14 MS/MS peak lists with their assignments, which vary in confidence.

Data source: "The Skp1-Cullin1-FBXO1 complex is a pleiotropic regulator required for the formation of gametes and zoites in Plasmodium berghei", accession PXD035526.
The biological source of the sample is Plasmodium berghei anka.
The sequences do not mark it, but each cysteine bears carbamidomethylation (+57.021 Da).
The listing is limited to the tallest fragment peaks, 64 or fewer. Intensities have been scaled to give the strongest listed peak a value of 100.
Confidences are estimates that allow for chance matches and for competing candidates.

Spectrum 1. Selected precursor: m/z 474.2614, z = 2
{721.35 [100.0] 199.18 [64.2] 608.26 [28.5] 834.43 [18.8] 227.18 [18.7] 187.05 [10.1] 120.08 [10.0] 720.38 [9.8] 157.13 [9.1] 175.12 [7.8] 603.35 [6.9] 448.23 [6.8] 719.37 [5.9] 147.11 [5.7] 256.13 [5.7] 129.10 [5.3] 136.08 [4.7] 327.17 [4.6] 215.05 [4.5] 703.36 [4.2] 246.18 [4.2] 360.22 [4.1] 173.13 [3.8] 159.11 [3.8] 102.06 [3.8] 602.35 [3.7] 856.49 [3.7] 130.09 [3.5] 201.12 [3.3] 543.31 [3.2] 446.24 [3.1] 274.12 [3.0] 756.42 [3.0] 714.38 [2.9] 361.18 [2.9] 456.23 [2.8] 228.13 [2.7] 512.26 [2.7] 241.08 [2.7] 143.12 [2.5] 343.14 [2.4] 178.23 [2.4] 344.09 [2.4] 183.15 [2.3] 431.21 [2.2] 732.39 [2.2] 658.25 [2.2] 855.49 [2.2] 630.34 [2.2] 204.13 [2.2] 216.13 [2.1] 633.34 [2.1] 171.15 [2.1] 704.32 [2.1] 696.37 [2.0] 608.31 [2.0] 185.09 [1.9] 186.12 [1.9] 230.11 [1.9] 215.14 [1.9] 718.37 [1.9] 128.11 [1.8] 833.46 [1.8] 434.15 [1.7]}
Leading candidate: IILCCLR [high]
Mods: only the fixed ones; Order not shown by the fragments: C5-L6
Interpreted peaks: 175.12 is y1, 199.18 is a2, 227.18 is b2, 274.12 is internal-LC, 361.18 is y5 2+, 431.21 is y3-NH3, 434.15 is internal-LCC, 448.23 is y3, 608.26 is y4, 704.32 is y5-NH3, 721.35 is y5, 834.43 is y6

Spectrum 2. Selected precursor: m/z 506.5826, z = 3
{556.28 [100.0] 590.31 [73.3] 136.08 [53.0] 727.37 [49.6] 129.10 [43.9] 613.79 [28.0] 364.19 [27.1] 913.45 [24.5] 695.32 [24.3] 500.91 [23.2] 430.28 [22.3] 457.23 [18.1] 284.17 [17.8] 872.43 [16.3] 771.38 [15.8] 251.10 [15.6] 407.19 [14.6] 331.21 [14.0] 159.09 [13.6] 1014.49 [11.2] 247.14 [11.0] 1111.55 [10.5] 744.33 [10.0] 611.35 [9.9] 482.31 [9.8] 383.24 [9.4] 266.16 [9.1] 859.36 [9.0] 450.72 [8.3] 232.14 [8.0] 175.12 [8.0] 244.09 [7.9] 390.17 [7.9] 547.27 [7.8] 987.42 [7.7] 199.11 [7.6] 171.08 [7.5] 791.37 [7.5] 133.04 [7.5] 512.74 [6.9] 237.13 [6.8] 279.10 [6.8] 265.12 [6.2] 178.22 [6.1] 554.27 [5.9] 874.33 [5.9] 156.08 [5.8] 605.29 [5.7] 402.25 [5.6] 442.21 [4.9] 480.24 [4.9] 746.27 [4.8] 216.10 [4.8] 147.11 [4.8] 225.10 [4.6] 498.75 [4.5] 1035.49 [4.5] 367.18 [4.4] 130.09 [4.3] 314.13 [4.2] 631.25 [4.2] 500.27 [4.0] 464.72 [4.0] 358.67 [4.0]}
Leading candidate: KYDPTWHCVVGR [high]
Mods: only the fixed ones; Order not shown by the fragments: none
Interpreted peaks: 133.04 is imm C(cam), 136.08 is imm Y, 159.09 is imm W, 175.12 is y1, 199.11 is internal-PT, 232.14 is y2, 251.10 is internal-YD-CO, 279.10 is internal-YD, 314.13 is internal-DPT, 331.21 is y3, 364.19 is y6 2+, 390.17 is b3-NH3, 407.19 is b3, 430.28 is y4, 457.23 is y7 2+, 464.72 is b7 2+, 498.75 is y8-H2O 2+, 500.91 is precursor-NH3 3+, 547.27 is y9-H2O 2+, 556.28 is y9 2+, 590.31 is y5, 605.29 is b5, 613.79 is y10 2+, 695.32 is y11 2+, 727.37 is y6, 791.37 is b6, 913.45 is y7, 1014.49 is y8, 1111.55 is y9

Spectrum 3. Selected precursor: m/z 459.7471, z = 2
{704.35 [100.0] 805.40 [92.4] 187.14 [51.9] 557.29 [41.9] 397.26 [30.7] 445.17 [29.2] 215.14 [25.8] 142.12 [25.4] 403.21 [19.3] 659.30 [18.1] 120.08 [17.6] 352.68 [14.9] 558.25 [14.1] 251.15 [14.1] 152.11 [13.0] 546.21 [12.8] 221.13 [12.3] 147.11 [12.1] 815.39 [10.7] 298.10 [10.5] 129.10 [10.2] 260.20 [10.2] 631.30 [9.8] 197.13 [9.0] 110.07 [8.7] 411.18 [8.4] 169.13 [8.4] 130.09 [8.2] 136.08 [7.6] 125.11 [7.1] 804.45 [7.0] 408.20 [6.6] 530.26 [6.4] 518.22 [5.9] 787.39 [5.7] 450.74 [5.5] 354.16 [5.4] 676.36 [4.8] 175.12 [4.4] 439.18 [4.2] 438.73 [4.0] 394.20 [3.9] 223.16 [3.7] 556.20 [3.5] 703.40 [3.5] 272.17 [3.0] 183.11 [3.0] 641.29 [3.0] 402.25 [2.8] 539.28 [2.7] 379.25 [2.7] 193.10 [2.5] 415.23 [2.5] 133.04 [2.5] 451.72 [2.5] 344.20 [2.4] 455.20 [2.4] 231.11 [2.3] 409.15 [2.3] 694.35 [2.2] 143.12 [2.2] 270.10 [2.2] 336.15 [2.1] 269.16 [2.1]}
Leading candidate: LTFCHLK [high]
Mods: only the fixed ones; Order not shown by the fragments: none
Interpreted peaks: 110.07 is imm H, 120.08 is imm F, 129.10 is y1-H2O, 130.09 is y1-NH3, 133.04 is imm C(cam), 147.11 is y1, 187.14 is a2, 197.13 is b2-H2O, 215.14 is b2, 223.16 is internal-HL-CO, 251.15 is internal-HL, 260.20 is y2, 270.10 is internal-CH-CO, 298.10 is internal-CH, 344.20 is b3-H2O, 352.68 is y5 2+, 379.25 is y3-H2O, 394.20 is y6-H2O 2+, 397.26 is y3, 403.21 is y6 2+, 409.15 is internal-TFC, 411.18 is internal-CHL, 445.17 is internal-FCH, 450.74 is precursor-H2O 2+, 539.28 is y4-H2O, 546.21 is internal-TFCH, 557.29 is y4, 558.25 is internal-FCHL, 631.30 is a5, 641.29 is b5-H2O, 659.30 is b5, 704.35 is y5, 787.39 is y6-H2O, 805.40 is y6

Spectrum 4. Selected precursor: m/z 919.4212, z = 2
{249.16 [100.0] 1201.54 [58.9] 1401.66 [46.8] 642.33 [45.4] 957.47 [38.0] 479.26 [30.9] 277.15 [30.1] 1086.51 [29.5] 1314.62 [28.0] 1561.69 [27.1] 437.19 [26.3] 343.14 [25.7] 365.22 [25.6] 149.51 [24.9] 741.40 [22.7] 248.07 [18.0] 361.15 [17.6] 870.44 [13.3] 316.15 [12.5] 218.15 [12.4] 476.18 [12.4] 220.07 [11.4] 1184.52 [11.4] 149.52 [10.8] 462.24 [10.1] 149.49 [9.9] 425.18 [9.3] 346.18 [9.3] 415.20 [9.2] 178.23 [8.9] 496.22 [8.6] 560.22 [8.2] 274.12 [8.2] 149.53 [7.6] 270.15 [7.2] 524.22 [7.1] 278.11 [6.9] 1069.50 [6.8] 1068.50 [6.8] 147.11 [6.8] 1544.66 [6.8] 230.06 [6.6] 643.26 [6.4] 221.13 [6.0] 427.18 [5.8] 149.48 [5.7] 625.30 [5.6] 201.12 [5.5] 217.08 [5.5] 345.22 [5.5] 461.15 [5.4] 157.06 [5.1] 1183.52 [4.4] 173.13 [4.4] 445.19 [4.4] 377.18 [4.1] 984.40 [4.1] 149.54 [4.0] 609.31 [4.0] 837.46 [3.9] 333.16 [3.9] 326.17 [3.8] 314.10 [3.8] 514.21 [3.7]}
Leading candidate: YLCSLDESEVYNFAK [high]
Mods: only the fixed ones; Order not shown by the fragments: Y1-L2
Interpreted peaks: 147.11 is y1, 201.12 is y2-NH3, 217.08 is internal-ES, 218.15 is y2, 220.07 is internal-CS-CO, 230.06 is internal-CS-H2O, 248.07 is internal-CS, 249.16 is a2, 274.12 is internal-LC, 277.15 is b2, 278.11 is internal-YN, 316.15 is internal-SLD, 333.16 is internal-NFA, 343.14 is internal-LCS-H2O, 361.15 is internal-LCS, 365.22 is y3, 377.18 is internal-VYN, 425.18 is internal-YNF, 437.19 is b3, 445.19 is internal-SLDE, 461.15 is internal-DESE, 462.24 is y4-NH3, 476.18 is internal-CSLD, 479.26 is y4, 496.22 is a4, 524.22 is b4, 625.30 is y5-NH3, 642.33 is y5, 741.40 is y6, 870.44 is y7, 957.47 is y8, 1068.50 is y9-H2O, 1069.50 is y9-H2O iso1, 1086.51 is y9, 1183.52 is y10-H2O, 1184.52 is y10-NH3, 1201.54 is y10, 1314.62 is y11, 1401.66 is y12, 1544.66 is y13-NH3, 1561.69 is y13

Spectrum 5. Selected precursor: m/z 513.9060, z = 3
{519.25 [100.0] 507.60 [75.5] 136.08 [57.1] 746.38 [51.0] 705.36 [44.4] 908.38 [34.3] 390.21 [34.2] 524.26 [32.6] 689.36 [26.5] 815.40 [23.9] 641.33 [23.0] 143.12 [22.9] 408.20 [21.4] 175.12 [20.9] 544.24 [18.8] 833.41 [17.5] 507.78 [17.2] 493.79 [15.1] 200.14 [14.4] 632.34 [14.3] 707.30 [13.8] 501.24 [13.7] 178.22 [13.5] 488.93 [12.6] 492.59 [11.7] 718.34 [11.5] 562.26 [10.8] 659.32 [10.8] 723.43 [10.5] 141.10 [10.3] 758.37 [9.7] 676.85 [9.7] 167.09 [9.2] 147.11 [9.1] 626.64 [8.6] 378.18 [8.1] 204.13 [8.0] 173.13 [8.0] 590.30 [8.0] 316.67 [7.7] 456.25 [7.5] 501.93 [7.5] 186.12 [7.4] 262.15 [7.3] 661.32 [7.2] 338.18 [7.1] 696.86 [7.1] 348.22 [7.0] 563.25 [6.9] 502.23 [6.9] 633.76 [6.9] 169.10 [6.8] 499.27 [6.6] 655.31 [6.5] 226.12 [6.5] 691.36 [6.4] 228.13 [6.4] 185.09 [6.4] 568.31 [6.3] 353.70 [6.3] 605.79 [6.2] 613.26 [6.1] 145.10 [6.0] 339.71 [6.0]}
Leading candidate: NKN(+0.98)GEYSGGIETNR [fairly high] or N(+0.98)KNGEYSGGIETNR [very low]
Positional isomers that this scan does not fully resolve.
Mods: deamidation on N3; Order not shown by the fragments: N1-E5, T12-N13
Interpreted peaks (best match): 136.08 is imm Y, 175.12 is y1, 226.12 is b2-NH3, 228.13 is internal-GGI, 316.67 is y5 2+, 390.21 is y3, 408.20 is y8-H2O 2+, 501.24 is y4-H2O, 502.23 is y4-NH3, 519.25 is y4, 544.24 is b5, 632.34 is y5, 689.36 is y6, 707.30 is b6, 746.38 is y7, 815.40 is y8-H2O, 833.41 is y8, 908.38 is b9

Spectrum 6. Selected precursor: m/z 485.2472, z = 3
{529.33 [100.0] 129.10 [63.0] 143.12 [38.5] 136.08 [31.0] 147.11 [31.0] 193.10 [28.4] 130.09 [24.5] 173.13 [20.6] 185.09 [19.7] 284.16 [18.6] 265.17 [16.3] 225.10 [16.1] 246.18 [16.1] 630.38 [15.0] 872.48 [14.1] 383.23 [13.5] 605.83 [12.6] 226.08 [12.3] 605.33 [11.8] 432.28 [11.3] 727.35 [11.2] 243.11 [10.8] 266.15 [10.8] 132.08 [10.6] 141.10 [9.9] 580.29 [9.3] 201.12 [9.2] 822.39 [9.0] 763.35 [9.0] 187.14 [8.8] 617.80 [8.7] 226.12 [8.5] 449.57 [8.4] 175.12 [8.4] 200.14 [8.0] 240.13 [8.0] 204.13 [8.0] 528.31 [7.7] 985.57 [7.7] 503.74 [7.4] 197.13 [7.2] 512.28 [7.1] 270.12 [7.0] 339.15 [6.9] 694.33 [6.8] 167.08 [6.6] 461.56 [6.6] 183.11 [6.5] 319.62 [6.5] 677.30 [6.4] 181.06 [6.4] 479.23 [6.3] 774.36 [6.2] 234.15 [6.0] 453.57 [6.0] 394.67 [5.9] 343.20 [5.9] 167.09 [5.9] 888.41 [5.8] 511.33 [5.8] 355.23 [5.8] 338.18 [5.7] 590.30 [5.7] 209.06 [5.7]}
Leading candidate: NQSHIN(+0.98)Q(+0.98)TPSVVK [medium] or N(+0.98)Q(+0.98)SHINQTPSVVK [very low]
Positional isomers that this scan does not fully resolve.
Interpreted peaks (best match): 129.10 is y1-H2O, 130.09 is y1-NH3, 147.11 is y1, 173.13 is y3 2+, 225.10 is b2-H2O, 226.08 is b2-NH3, 243.11 is b2, 246.18 is y2, 265.17 is y5 2+, 266.15 is internal-PSV-H2O, 284.16 is internal-PSV, 338.18 is internal-SHI, 339.15 is b6-H2O 2+, 383.23 is internal-PSVV, 432.28 is y4, 511.33 is y5-H2O, 529.33 is y5, 580.29 is b5, 630.38 is y6, 677.30 is b6-H2O

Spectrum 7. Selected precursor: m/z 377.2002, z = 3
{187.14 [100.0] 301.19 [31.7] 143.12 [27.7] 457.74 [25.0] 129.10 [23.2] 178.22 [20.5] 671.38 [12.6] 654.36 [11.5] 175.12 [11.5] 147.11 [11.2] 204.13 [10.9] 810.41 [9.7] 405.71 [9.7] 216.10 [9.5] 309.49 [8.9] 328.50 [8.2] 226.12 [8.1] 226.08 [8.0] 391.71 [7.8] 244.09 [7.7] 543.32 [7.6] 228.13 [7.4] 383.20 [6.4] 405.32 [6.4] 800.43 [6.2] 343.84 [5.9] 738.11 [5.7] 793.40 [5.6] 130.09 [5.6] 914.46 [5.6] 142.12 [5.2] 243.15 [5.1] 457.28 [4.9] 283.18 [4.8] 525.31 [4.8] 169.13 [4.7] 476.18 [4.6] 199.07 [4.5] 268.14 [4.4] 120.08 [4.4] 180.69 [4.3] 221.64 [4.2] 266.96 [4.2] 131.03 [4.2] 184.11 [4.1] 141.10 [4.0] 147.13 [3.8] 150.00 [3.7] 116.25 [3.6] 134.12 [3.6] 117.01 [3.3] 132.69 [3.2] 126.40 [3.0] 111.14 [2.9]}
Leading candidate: TIN(+0.98)EQNKPGK [fairly high] or TINEQNKPGK as its M+1 isotope [very low]
A deamidated peptide is hard to tell from a heavier isotope of the unmodified one.
Mods: deamidation on N3; Order not shown by the fragments: T1-N3, N6-K7
Interpreted peaks (best match): 129.10 is y1-H2O, 130.09 is y1-NH3, 147.11 is y1, 187.14 is a2, 204.13 is y2, 283.18 is y3-H2O, 301.19 is y3, 391.71 is y7-H2O 2+, 543.32 is y5, 654.36 is y6-NH3, 671.38 is y6, 800.43 is y7

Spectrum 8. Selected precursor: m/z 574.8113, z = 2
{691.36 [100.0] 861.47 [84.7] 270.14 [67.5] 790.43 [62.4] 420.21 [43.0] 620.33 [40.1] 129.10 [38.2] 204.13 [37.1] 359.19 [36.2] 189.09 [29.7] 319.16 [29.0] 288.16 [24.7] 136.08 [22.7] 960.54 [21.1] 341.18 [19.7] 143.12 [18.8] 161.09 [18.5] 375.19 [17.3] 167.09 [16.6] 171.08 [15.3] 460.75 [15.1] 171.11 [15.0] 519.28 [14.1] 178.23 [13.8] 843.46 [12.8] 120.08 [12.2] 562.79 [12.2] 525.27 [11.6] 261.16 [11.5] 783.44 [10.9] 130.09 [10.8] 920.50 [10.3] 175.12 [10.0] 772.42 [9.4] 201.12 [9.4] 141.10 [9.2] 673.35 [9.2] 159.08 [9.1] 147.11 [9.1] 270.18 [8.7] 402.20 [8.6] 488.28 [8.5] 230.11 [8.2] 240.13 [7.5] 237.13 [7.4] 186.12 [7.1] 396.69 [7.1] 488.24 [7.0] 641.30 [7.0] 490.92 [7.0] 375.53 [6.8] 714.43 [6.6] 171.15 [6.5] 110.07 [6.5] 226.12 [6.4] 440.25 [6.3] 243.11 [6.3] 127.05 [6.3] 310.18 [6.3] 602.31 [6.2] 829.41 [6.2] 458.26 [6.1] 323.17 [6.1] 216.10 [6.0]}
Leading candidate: TSVAVATVTN(+0.98)GK [high]
Mods: deamidation on N10; Order not shown by the fragments: T1-S2
Interpreted peaks: 129.10 is y1-H2O, 130.09 is y1-NH3, 143.12 is internal-VA-CO, 147.11 is y1, 161.09 is a2, 171.08 is b2-H2O, 171.11 is internal-VA, 186.12 is y2-H2O, 189.09 is b2, 201.12 is internal-TV, 204.13 is y2, 270.14 is b3-H2O, 270.18 is internal-VAV, 288.16 is b3, 319.16 is y3, 341.18 is b4-H2O, 359.19 is b4, 402.20 is y4-H2O, 420.21 is y4, 440.25 is b5-H2O, 458.26 is b5, 519.28 is y5, 602.31 is y6-H2O, 620.33 is y6, 673.35 is y7-H2O, 691.36 is y7, 772.42 is y8-H2O, 790.43 is y8, 843.46 is y9-H2O, 861.47 is y9, 960.54 is y10

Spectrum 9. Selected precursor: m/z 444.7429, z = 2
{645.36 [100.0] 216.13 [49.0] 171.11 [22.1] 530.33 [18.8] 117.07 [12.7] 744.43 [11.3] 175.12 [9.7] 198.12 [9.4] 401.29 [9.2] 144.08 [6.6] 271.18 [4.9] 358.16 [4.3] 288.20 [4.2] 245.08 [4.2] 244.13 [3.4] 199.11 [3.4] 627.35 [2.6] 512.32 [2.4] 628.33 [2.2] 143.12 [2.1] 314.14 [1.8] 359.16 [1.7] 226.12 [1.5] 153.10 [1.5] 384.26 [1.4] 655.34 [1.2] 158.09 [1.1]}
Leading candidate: N(+0.98)KDELIR [high]
Mods: deamidation on N1; Order not shown by the fragments: N1-K2
Interpreted peaks: 158.09 is y1-NH3, 175.12 is y1, 216.13 is a2, 226.12 is b2-H2O, 244.13 is b2, 245.08 is internal-DE, 271.18 is y2-NH3, 288.20 is y2, 358.16 is internal-DEL, 359.16 is b3, 384.26 is y3-NH3, 401.29 is y3, 512.32 is y4-H2O, 530.33 is y4, 627.35 is y5-H2O, 628.33 is y5-NH3, 645.36 is y5

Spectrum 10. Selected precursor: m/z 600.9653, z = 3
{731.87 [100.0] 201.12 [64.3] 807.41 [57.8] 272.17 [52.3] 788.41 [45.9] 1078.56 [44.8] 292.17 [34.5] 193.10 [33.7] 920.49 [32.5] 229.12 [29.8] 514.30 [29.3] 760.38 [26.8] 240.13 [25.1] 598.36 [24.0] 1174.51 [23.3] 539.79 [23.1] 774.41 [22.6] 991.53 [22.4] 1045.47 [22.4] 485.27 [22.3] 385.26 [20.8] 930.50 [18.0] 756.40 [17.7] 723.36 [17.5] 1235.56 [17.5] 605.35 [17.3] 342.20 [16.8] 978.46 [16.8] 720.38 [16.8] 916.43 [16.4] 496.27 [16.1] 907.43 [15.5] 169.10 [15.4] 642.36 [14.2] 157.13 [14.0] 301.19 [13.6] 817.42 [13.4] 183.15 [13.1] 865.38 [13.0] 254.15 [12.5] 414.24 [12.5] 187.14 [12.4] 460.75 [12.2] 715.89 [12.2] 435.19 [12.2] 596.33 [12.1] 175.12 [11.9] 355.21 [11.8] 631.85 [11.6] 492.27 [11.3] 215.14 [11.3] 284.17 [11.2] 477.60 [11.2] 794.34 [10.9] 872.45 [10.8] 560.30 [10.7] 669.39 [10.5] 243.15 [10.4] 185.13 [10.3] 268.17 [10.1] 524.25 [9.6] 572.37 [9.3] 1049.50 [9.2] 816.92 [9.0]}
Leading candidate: DLLATLEECNQEIPR [high]
Mods: only the fixed ones; Order not shown by the fragments: D1-L2, A4-L6, C9-N10, Q11-E12
Interpreted peaks: 175.12 is y1, 201.12 is a2, 229.12 is b2, 272.17 is y2, 342.20 is b3, 385.26 is y3, 496.27 is b5-H2O, 642.36 is y5, 916.43 is y7, 1174.51 is y9

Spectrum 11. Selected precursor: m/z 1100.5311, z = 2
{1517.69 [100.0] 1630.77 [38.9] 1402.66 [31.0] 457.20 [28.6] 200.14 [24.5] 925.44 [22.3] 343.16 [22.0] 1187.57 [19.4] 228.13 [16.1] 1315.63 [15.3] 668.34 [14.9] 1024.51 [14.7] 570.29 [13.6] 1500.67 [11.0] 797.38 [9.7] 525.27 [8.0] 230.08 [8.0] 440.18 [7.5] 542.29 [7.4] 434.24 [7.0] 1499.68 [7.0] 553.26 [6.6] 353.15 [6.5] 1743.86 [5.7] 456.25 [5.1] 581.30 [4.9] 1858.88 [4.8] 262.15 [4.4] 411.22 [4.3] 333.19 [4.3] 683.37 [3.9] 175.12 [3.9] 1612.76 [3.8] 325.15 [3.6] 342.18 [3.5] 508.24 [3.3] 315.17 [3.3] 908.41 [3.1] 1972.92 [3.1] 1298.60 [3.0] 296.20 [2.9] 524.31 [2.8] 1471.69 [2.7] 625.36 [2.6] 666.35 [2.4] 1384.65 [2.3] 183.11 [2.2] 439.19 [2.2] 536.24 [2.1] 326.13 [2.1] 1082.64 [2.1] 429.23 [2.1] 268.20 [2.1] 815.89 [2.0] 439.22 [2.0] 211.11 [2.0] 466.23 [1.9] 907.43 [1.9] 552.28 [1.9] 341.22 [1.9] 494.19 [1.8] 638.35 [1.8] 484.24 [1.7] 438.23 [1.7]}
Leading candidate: NINDLIN(+0.98)SQYVQESFTASR [high]
Mods: deamidation on N7; Order not shown by the fragments: N1-I2
Interpreted peaks: 175.12 is y1, 200.14 is a2, 211.11 is b2-NH3, 228.13 is b2, 230.08 is internal-ND, 262.15 is y2, 325.15 is b3-NH3, 333.19 is y3, 342.18 is b3, 343.16 is internal-IND, 429.23 is internal-LIN(+0.98)S, 434.24 is y4, 439.19 is b4-H2O, 440.18 is b4-NH3, 456.25 is internal-INDL, 457.20 is b4, 494.19 is internal-N(+0.98)SQY, 542.29 is a5, 552.28 is b5-H2O, 553.26 is b5-NH3, 570.29 is b5, 581.30 is y5, 666.35 is b6-NH3, 668.34 is y6, 683.37 is b6, 797.38 is y7, 815.89 is y14 2+, 907.43 is y8-H2O, 908.41 is y8-NH3, 925.44 is y8, 1024.51 is y9, 1187.57 is y10, 1298.60 is y11-NH3, 1315.63 is y11, 1384.65 is y12-H2O, 1402.66 is y12, 1499.68 is y13-H2O, 1500.67 is y13-NH3, 1517.69 is y13, 1612.76 is y14-H2O, 1630.77 is y14, 1743.86 is y15, 1858.88 is y16, 1972.92 is y17

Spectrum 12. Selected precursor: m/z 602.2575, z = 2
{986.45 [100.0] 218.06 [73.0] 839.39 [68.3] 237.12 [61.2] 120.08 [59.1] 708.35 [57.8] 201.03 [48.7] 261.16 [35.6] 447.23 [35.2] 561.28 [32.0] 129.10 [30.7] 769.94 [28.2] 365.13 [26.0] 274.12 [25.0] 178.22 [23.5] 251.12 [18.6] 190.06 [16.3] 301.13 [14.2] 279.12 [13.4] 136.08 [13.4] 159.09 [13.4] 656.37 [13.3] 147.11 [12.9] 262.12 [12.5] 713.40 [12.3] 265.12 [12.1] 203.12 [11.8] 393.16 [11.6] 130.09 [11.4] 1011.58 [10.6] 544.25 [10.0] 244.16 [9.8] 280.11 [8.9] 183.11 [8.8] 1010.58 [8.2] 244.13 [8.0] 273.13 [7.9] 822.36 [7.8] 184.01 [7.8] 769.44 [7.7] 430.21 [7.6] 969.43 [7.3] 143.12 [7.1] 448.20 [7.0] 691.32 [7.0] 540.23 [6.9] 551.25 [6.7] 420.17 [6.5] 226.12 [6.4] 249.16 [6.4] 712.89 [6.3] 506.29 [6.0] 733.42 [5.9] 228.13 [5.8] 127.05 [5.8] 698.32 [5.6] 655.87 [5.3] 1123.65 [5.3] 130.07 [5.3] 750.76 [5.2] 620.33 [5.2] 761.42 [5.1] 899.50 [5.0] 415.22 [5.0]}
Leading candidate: GCFMFNWNK [high]
Mods: only the fixed ones; Order not shown by the fragments: G1-C2
Interpreted peaks: 120.08 is imm F, 129.10 is y1-H2O, 130.09 is y1-NH3, 147.11 is y1, 159.09 is imm W, 190.06 is a2, 218.06 is b2, 244.13 is y2-NH3, 251.12 is internal-FM-CO, 261.16 is y2, 262.12 is internal-FN, 273.13 is internal-NW-CO, 279.12 is internal-FM, 301.13 is internal-NW, 365.13 is b3, 393.16 is internal-MFN, 430.21 is y3-NH3, 447.23 is y3, 448.20 is internal-FNW, 540.23 is internal-FMFN, 544.25 is y4-NH3, 561.28 is y4, 691.32 is y5-NH3, 708.35 is y5, 822.36 is y6-NH3, 839.39 is y6, 969.43 is y7-NH3, 986.45 is y7

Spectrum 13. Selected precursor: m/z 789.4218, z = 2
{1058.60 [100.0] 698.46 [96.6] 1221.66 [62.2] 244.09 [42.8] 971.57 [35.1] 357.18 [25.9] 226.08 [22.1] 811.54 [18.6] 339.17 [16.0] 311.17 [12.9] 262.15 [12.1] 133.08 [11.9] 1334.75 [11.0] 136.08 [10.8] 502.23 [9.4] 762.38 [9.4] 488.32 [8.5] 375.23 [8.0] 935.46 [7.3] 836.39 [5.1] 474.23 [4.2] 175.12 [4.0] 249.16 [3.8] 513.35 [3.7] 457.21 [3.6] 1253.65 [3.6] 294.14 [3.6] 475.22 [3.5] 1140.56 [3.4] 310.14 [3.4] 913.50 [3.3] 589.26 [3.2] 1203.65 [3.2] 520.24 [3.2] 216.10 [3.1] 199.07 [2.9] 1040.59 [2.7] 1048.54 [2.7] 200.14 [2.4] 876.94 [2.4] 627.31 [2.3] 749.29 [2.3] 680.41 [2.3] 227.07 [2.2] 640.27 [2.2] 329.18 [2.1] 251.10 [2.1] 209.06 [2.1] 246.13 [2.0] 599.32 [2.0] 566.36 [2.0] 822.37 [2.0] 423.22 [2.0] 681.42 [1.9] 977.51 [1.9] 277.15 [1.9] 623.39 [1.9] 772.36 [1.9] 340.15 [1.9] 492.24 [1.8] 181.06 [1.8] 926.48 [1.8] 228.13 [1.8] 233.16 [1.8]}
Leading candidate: ENLYSCIPILLSR [high]
Mods: only the fixed ones; Order not shown by the fragments: E1-N2, P8-I9
Interpreted peaks: 136.08 is imm Y, 175.12 is y1, 200.14 is internal-NL-CO, 216.10 is a2, 226.08 is b2-H2O, 227.07 is b2-NH3, 228.13 is internal-NL, 244.09 is b2, 249.16 is internal-LY-CO, 251.10 is internal-YS, 262.15 is y2, 277.15 is internal-LY, 329.18 is a3, 339.17 is b3-H2O, 340.15 is b3-NH3, 357.18 is b3, 375.23 is y3, 488.32 is y4, 492.24 is a4, 502.23 is b4-H2O, 520.24 is b4, 589.26 is b5-H2O, 681.42 is y6-NH3, 698.46 is y6, 749.29 is b6-H2O, 811.54 is y7, 971.57 is y8, 1040.59 is y9-H2O, 1058.60 is y9, 1221.66 is y10, 1334.75 is y11

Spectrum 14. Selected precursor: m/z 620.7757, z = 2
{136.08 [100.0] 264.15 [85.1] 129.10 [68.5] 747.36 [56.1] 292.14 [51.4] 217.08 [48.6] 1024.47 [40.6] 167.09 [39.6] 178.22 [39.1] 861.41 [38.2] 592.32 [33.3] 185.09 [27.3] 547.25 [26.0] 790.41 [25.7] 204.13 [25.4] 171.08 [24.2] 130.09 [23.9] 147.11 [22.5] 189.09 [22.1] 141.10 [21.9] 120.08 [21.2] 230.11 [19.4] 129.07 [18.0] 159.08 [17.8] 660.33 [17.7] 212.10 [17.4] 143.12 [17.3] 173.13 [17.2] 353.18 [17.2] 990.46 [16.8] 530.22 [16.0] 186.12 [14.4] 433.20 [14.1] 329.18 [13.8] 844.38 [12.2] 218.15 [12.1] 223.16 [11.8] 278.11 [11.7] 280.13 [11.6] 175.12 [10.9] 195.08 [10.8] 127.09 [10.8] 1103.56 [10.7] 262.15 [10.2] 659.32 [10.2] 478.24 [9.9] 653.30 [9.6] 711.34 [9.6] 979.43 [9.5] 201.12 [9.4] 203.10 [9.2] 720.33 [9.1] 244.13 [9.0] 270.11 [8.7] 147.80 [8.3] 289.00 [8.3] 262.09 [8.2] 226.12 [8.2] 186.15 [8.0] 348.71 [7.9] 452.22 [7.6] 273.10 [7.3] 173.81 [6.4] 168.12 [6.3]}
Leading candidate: TDYNSLNNN(+0.98)GK [fairly high]
Mods: deamidation on N9; Order not shown by the fragments: T1-D2, N8-N9
Interpreted peaks: 129.10 is y1-H2O, 130.09 is y1-NH3, 136.08 is imm Y, 147.11 is y1, 186.12 is y2-H2O, 189.09 is a2, 204.13 is y2, 217.08 is b2, 433.20 is y4, 530.22 is y5-NH3, 547.25 is y5, 660.33 is y6, 747.36 is y7, 844.38 is y8-NH3, 861.41 is y8, 1024.47 is y9